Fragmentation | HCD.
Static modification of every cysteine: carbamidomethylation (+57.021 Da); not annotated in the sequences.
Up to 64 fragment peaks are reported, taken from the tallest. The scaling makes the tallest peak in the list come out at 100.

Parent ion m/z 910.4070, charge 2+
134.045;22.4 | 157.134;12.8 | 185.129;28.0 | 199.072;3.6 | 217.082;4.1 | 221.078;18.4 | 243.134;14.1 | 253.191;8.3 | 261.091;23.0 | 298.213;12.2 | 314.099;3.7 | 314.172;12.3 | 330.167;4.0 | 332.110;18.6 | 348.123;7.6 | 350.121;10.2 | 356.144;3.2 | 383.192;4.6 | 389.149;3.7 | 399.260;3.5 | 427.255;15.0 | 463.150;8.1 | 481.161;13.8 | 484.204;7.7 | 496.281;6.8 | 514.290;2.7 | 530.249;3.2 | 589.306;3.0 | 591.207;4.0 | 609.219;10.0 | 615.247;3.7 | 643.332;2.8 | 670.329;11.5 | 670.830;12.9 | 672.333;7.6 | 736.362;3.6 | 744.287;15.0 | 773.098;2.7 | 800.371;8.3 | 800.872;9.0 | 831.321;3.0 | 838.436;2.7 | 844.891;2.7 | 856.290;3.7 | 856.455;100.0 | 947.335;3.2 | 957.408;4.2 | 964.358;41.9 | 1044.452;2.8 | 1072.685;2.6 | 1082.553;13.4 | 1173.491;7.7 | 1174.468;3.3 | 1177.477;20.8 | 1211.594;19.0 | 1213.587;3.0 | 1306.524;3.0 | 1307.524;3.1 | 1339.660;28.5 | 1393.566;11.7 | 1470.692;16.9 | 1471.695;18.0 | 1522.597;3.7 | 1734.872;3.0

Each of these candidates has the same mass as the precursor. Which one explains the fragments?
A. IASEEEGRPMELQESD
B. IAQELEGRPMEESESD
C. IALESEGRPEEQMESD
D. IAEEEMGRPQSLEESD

Answer: C, IALESEGRPEEQMESD. Matched b and y ions stand at 7 for A, 6 for B, 22 for C and 7 for D.

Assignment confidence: high
Fragment annotation: y1 at 134.045, a2 at 157.134, b2 at 185.129, ES-H2O internal at 199.072, ES internal at 217.082, y2 at 221.078, LE internal at 243.134, ME internal at 261.091, b3 at 298.213, ALE internal at 314.172, LES internal at 330.167, y3-H2O at 332.110, MES internal at 348.123, y3 at 350.121, PEE internal at 356.144, EQM internal at 389.149, a4 at 399.260, b4 at 427.255, y4-H2O at 463.150, y4 at 481.161, PEEQ internal at 484.204, b5-H2O at 496.281, b5 at 514.290, y5-H2O at 591.207, y5 at 609.219, PEEQM internal at 615.247, b6 at 643.332, b12^2 at 670.329, b12^2 M+1 at 670.830, PEEQME internal at 744.287, b14^2 at 800.371, b14^2 M+1 at 800.872, b8-H2O at 838.436, b8 at 856.455, y8-NH3 at 947.335, y8 at 964.358, b10 at 1082.553, y10 at 1177.477, b11 at 1211.594, y11 at 1306.524, y11 M+1 at 1307.524, b12 at 1339.660, y12 at 1393.566, b13 at 1470.692, b13 M+1 at 1471.695, y13 at 1522.597